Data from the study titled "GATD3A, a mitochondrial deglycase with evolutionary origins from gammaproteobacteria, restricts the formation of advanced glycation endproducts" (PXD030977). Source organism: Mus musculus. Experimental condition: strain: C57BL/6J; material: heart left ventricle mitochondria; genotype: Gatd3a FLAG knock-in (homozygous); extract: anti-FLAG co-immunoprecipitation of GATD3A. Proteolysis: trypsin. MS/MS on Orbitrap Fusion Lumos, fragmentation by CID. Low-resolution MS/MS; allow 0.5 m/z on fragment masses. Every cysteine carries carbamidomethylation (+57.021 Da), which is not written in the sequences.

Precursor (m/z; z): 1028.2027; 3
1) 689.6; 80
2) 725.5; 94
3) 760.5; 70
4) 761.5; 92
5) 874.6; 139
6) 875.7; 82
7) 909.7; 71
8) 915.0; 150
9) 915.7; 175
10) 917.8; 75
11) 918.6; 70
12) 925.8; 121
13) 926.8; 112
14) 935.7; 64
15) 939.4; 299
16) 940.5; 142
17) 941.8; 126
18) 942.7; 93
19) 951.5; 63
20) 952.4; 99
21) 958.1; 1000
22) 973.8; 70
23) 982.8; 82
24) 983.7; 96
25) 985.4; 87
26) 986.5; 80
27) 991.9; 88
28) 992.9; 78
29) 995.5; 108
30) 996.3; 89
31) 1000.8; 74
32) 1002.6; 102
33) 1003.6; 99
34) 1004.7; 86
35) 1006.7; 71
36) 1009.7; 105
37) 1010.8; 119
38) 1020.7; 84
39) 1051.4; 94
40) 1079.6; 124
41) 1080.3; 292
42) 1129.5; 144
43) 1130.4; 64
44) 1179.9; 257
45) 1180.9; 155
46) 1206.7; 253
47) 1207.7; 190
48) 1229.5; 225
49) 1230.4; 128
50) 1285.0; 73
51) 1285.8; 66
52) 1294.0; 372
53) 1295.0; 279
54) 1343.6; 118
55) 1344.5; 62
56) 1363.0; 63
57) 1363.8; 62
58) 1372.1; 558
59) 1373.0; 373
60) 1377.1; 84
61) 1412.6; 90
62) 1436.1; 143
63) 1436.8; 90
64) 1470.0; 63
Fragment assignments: y8 (760.5), y10 (1020.7), y11 (1206.7), y19++ (1051.4), y20++ (1079.6), y21++ (1129.5), y22++ (1179.9), y23++ (1229.5), y24++ (1294.0), y25++ (1343.6), y26++ (1372.1), y26+++ (915.0), y27++ (1436.1), y28+++ (995.5), b7 (725.5), b18++ (939.4), b27++ (1412.6), y18++ or b10 (982.8), y11 iso1 (1207.7)
Putative IDs:
* VIKGVEVTVGHEQEEGGKWPYAGTAEAIK (prob. 99%)
PTMs: none; Formula: C138H216N36O44; Calculated mass: 3081.5771 Da; Observed mass: 3081.586 Da